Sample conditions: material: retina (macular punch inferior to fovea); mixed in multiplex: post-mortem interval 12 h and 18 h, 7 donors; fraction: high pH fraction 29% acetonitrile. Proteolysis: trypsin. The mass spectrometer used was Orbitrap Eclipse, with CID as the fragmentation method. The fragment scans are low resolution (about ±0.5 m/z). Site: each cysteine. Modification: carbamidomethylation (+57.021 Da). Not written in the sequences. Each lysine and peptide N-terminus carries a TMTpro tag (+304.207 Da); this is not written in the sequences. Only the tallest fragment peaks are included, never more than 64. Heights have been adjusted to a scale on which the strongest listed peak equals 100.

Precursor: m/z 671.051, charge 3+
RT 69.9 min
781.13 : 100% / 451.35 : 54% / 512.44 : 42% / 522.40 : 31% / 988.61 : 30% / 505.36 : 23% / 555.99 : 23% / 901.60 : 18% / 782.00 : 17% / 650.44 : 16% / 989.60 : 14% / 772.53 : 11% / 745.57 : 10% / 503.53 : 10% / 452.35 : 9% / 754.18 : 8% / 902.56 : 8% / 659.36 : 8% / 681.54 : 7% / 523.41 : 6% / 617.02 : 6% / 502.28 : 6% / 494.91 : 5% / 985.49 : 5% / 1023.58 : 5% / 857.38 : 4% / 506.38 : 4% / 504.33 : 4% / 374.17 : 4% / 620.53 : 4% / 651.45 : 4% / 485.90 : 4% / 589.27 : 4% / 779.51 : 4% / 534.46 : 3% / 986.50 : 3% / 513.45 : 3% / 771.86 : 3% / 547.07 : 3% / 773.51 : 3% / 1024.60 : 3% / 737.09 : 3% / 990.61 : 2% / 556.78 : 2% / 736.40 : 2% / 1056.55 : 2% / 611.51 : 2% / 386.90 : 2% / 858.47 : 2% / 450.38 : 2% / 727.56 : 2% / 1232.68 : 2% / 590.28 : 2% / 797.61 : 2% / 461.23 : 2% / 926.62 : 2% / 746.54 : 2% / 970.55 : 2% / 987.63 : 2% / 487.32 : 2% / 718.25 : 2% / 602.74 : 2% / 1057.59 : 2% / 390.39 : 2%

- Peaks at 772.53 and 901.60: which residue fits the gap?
  gap=129.07; residue=glutamate (E); residue mass=129.04

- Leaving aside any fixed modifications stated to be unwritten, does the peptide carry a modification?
  No modification to report.

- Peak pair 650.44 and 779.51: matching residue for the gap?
  Spacing 129.07 -> glutamate (E), residue mass 129.04.

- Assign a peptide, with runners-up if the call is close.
  1. SIPGIESPFEQAK [0.99]

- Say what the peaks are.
  451.35 (y1), 522.40 (y2), 650.44 (y3), 779.51 (y4), 1023.58 (y6), 512.44 (y6++), 555.99 (y7++), 620.53 (y8++), 754.18 (y11++), 505.36 (b2), 659.36 (b4), 772.53 (b5), 901.60 (b6), 988.61 (b7), 494.91 (b7++), 1232.68 (b9), 617.02 (b9++), 681.54 (b10++), 745.57 (b11++), 781.13 (b12++), 503.53 (y6-H2O++), 452.35 (y1 isotope), 506.38 (b2 isotope), 523.41 (y2 isotope), 651.45 (y3 isotope), 773.51 (b5 isotope), 902.56 (b6 isotope), 989.60 (b7 isotope), 1024.60 (y6 isotope)

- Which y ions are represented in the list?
  y1, y2, y3, y4, y6, y7, y8 and y11.